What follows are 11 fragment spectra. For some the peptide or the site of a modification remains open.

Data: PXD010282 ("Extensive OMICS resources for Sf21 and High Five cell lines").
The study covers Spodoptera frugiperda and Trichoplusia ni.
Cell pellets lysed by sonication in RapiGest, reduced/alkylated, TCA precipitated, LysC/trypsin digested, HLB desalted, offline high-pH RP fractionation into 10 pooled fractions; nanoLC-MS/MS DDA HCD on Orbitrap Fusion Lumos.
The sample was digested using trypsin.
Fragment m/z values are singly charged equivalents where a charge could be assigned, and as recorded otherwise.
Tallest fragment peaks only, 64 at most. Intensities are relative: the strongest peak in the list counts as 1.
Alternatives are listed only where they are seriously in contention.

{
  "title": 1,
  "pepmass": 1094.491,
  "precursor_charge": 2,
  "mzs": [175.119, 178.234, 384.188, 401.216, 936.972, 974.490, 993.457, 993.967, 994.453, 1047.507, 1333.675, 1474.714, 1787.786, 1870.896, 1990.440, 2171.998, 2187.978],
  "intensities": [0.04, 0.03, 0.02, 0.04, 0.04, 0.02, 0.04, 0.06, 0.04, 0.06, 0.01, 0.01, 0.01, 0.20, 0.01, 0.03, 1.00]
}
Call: SDDGGFMQFRPVGYTEPER
Match confidence: 90%
Mods: none
Chemical formula: C95H138N26O32S
Monoisotopic mass: 2186.9691 Da
Cleavages seen: 5 of 18
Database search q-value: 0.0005
Order not shown by the fragments: S1-D2, G4-R10, P11-E16, P17-E18
What each peak is:
- y1, 175.119
- y3-NH3, 384.188
- y3, 401.216
- y17 2+, 993.457
- y9, 1047.507
- y11-NH3, 1333.675
- b16, 1787.786
- y16, 1870.896
- prec, 2187.978

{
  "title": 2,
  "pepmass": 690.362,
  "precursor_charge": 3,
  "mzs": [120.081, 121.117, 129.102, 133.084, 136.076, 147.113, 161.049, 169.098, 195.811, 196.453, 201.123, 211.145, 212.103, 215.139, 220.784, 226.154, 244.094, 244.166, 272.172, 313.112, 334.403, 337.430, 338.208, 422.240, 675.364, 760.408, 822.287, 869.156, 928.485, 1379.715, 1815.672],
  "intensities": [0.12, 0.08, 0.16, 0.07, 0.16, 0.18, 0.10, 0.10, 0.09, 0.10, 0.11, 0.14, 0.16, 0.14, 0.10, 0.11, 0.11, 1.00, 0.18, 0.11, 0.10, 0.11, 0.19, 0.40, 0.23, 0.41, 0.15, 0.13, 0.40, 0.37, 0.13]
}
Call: ISDGAIYPPLNPATAVMNPK
Match confidence: 90%
Mods: none
Chemical formula: C93H149N23O28S
Monoisotopic mass: 2068.0663 Da
Cleavages seen: 6 of 19
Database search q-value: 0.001
Order not shown by the fragments: I1-S2, D3-Y7, P8-N11, P12-A13, T14-N18
What each peak is:
- y1-H2O, 129.102
- imm(Y), 136.076
- y1, 147.113
- internal-PA, 169.098
- b2, 201.123
- internal-PL, 211.145
- internal-NP, 212.103
- y2-H2O, 226.154
- internal-DGA, 244.094
- y2, 244.166
- internal-PPLN, 422.240
- y13 2+, 675.364
- y7, 760.408
- y9, 928.485

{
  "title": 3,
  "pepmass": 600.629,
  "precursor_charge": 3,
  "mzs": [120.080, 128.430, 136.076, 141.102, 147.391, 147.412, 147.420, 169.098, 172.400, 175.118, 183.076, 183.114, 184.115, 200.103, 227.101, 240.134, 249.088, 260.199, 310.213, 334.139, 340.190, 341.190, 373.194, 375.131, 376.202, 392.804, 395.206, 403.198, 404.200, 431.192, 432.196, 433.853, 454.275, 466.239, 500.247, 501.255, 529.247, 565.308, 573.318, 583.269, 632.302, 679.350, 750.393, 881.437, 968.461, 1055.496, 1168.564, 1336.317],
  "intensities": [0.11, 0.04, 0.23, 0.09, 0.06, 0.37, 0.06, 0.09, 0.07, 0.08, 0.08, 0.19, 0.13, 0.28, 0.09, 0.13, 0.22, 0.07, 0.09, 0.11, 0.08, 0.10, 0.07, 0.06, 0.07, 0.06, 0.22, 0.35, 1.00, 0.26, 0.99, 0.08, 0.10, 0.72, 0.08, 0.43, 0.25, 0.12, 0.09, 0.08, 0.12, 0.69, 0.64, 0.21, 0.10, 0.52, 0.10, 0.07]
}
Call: AQAFDVLSSMANVAGYR
Match confidence: 99%
Mods: none
Chemical formula: C78H122N22O25S
Monoisotopic mass: 1798.8672 Da
Cleavages seen: 11 of 16
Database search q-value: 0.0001
Order not shown by the fragments: A1-Q2, A3-V6, G15-Y16
What each peak is:
- imm(F), 120.080
- imm(Y), 136.076
- y1, 175.118
- b2-NH3, 183.076
- b2, 200.103
- internal-AFD, 334.139
- y3, 395.206
- y4, 466.239
- y5, 565.308
- b6, 632.302
- y6, 679.350
- y7, 750.393
- y8, 881.437
- y9, 968.461
- y10, 1055.496
- y11, 1168.564

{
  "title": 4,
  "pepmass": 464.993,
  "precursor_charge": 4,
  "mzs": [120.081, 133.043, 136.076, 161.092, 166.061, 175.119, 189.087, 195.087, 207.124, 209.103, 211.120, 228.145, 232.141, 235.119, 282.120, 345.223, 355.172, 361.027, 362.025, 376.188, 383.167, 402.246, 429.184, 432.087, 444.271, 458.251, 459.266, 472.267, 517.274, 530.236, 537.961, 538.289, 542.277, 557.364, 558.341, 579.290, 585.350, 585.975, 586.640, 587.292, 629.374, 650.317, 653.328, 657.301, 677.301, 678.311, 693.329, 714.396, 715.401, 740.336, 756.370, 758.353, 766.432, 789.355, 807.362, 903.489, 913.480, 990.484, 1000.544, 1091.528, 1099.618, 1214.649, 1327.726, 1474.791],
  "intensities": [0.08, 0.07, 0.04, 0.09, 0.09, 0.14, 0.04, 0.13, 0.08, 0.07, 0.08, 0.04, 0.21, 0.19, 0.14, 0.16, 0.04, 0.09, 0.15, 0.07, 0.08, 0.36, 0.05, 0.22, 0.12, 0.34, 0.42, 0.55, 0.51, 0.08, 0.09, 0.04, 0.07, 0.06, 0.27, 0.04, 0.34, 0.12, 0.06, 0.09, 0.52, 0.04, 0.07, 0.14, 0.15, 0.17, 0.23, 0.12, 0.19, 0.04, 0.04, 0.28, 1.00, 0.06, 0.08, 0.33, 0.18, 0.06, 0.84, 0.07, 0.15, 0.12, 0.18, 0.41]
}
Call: TSGHFIDVPHHAVNIGR
Match confidence: 99%
Mods: none
Chemical formula: C82H125N27O23
Monoisotopic mass: 1855.9442 Da
Cleavages seen: 16 of 16
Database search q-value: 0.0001
Order not shown by the fragments: none
What each peak is:
- imm(F), 120.081
- a2, 161.092
- y1, 175.119
- b2, 189.087
- internal-GH, 195.087
- internal-PH-CO, 207.124
- internal-HA, 209.103
- y2, 232.141
- internal-PH, 235.119
- internal-SGH, 282.120
- y3, 345.223
- a4, 355.172
- internal-FID, 376.188
- b4, 383.167
- y4, 459.266
- b5, 530.236
- y14 3+, 537.961
- y5, 558.341
- y16 3+, 585.975
- y6, 629.374
- b12 2+, 650.317
- b7-H2O, 740.336
- b7, 758.353
- y7, 766.432
- y8, 903.489
- y9, 1000.544
- b10, 1091.528
- y10, 1099.618
- y11, 1214.649
- y12, 1327.726
- y13, 1474.791

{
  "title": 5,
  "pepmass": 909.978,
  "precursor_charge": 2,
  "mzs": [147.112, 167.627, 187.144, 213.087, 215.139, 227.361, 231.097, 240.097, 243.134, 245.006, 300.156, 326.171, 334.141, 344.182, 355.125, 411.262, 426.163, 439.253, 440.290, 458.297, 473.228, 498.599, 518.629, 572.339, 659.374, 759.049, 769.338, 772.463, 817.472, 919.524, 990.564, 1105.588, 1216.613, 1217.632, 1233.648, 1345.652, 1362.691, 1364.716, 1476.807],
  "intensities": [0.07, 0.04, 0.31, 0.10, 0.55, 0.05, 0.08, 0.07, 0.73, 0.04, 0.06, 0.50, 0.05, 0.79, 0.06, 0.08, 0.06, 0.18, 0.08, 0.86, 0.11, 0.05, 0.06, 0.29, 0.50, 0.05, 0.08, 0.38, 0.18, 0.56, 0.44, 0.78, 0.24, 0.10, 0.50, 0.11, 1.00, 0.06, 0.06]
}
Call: IETIEQDAFLSNPTLK
Match confidence: 99%
Mods: none
Chemical formula: C81H131N19O28
Monoisotopic mass: 1817.9411 Da
Cleavages seen: 12 of 15
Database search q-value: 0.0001
Order not shown by the fragments: I1-E2, P13-L15
What each peak is:
- y1, 147.112
- internal-ET-H2O, 213.087
- a2, 215.139
- internal-ET, 231.097
- b2, 243.134
- b3-H2O, 326.171
- internal-DAF, 334.141
- b3, 344.182
- b4-H2O, 439.253
- y4-H2O, 440.290
- y4, 458.297
- internal-ETIE, 473.228
- y5, 572.339
- y6, 659.374
- y7, 772.463
- y8, 919.524
- y9, 990.564
- y10, 1105.588
- y11-NH3, 1216.613
- y11, 1233.648
- y12-NH3, 1345.652
- y12, 1362.691

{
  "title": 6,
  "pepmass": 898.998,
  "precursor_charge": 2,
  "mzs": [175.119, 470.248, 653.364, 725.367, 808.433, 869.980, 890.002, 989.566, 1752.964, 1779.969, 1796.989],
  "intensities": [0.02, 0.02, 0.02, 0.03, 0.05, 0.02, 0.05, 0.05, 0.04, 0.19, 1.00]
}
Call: RPLTPQDSTIEATLVR
Match confidence: 60%
What each peak is:
- y1, 175.119
- b7, 808.433
- prec-H2O 2+, 890.002
- y9, 989.566
- prec, 1796.989

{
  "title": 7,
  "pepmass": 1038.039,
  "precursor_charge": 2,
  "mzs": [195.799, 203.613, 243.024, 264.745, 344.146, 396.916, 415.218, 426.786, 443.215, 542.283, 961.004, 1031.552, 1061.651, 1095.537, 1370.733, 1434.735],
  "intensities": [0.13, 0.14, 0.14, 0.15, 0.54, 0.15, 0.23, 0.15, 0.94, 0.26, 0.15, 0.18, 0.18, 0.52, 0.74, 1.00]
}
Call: VEDVVVPEIPGM[Oxidation]FTTLNAK
Match confidence: 90%
Mods: oxidation on M12
Chemical formula: C93H151N21O30S
Monoisotopic mass: 2074.0656 Da
Cleavages seen: 4 of 18
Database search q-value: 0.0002
Order not shown by the fragments: V1-D3, P7-K19
What each peak is:
- b3, 344.146
- a4, 415.218
- b4, 443.215
- b5, 542.283
- y10-CH4SO, 1031.552
- y13-CH4SO, 1370.733
- y13, 1434.735

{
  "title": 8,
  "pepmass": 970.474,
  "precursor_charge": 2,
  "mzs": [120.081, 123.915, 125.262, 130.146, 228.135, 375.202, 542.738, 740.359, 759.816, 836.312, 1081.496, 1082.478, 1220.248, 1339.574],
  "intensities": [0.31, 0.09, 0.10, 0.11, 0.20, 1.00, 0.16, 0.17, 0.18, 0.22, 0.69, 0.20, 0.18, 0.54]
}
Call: NLFLIEEPEDFMTDVK
Match confidence: 90%
Mods: none
Chemical formula: C88H134N18O29S
Monoisotopic mass: 1938.9285 Da
Cleavages seen: 5 of 15
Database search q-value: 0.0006
Order not shown by the fragments: N1-L2, P8-D10, F11-K16
What each peak is:
- imm(F), 120.081
- b2, 228.135
- b3, 375.202
- y6, 740.359
- y9, 1081.496
- y11, 1339.574

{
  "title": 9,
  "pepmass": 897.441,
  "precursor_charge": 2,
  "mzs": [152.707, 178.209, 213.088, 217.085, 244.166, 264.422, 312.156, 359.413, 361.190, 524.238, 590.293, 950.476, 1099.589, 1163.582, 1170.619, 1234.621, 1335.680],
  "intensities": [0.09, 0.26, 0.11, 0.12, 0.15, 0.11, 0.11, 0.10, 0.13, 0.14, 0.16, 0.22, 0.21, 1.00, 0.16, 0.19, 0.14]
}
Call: ETIDTAGGVFNVQM[Oxidation]APK
Match confidence: 90%
Mods: oxidation on M14
Chemical formula: C77H124N20O27S
Monoisotopic mass: 1792.8666 Da
Cleavages seen: 6 of 16
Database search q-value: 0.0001
Order not shown by the fragments: E1-D4, G7-V9, F10-V12, Q13-A15, P16-K17
What each peak is:
- b2-H2O, 213.088
- y2, 244.166
- y5, 590.293
- y8, 950.476
- y11-CH4SO, 1099.589
- y11, 1163.582
- y12-CH4SO, 1170.619
- y12, 1234.621
- y13, 1335.680

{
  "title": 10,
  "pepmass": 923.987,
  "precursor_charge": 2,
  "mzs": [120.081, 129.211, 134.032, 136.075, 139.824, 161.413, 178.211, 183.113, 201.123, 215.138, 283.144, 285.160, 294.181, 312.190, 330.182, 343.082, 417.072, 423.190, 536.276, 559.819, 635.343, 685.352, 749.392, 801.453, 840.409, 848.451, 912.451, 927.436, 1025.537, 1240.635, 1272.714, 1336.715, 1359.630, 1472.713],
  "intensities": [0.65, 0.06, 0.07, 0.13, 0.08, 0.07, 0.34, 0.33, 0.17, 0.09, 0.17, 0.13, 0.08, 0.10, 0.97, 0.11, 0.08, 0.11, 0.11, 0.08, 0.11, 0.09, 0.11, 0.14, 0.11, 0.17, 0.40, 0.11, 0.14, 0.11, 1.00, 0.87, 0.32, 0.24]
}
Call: VTFYPTLLYNVLM[Oxidation]EK
Match confidence: 99%
Mods: oxidation on M13
Chemical formula: C88H135N17O24S
Monoisotopic mass: 1845.9587 Da
Cleavages seen: 8 of 14
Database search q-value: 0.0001
Order not shown by the fragments: V1-T2, F3-Y4, P5-L7, M13-K15
What each peak is:
- imm(F), 120.081
- imm(Y), 136.075
- b2-H2O, 183.113
- b2, 201.123
- internal-TL, 215.138
- internal-PTL-H2O, 294.181
- internal-PTL, 312.190
- b3-H2O, 330.182
- y3, 423.190
- y4, 536.276
- y5, 635.343
- y6, 749.392
- y7-CH4SO, 848.451
- y7, 912.451
- y8, 1025.537
- y11-CH4SO, 1272.714
- y11, 1336.715

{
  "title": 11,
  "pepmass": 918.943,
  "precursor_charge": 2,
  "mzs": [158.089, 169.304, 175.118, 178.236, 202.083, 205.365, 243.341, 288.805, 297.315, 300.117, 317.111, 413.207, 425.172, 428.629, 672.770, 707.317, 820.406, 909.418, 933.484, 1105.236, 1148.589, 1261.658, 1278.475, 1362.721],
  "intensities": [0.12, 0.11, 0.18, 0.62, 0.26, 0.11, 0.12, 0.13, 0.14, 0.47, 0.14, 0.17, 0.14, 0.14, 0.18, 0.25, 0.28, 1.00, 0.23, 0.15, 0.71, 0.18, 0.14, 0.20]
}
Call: NSDASTLSQLIEDTGSAK
Match confidence: 90%
Mods: none
Chemical formula: C74H125N21O33
Monoisotopic mass: 1835.8749 Da
Cleavages seen: 8 of 17
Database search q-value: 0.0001
Order not shown by the fragments: N1-S2, A4-S5, S8-Q9, E12-K18
What each peak is:
- b2, 202.083
- b3, 317.111
- y7, 707.317
- y8, 820.406
- y9, 933.484
- y11, 1148.589
- y12, 1261.658
- y13, 1362.721